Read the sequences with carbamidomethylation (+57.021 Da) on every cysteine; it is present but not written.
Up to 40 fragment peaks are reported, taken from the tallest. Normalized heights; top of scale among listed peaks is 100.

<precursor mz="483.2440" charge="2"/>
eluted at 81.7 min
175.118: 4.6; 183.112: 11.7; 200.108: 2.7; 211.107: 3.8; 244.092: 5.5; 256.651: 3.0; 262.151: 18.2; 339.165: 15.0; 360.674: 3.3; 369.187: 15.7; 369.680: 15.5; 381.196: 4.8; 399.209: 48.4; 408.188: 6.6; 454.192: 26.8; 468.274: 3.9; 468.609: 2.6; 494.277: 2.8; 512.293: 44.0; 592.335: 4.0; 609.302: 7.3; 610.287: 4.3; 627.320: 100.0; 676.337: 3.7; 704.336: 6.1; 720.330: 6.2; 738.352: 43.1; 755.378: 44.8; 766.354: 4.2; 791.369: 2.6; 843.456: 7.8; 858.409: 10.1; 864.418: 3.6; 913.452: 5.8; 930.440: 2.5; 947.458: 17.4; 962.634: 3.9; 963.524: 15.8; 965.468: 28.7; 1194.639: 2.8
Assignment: (-17.03)-QVQDLHSR (0.99)
Molecular formula: C40H64N14O14 | Calculated monoisotopic mass: 964.4726 Da | Mass error: +0.8 ppm | Share of listed intensity explained: 75% | Cleavages seen: 6 of 7 | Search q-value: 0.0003 | Protein match: Uncharacterized protein (LOC112289924, A0A7I4ACU3) | Protein's organism: Physcomitrium patens | Measured neutral mass: 964.473 Da
Fragment assignments: y1 175.118 | a2 183.112 | b2 211.107 | int QD 244.092 | y4++ 256.651 | y2 262.151 | b3 339.165 | y6-H2O++ 369.187 | y6-NH3++ 369.680 | y3-H2O 381.196 | y3 399.209 | b4 454.192 | y4 512.293 | y5-NH3 610.287 | y5 627.320 | a6 676.337 | b6 704.336 | y6-NH3 738.352 | y6 755.378 | b7 791.369

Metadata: The sample was obtained from Physcomitrium patens. Proteins were cut into peptides with trypsin. The measurements were made on LTQ Orbitrap Velos.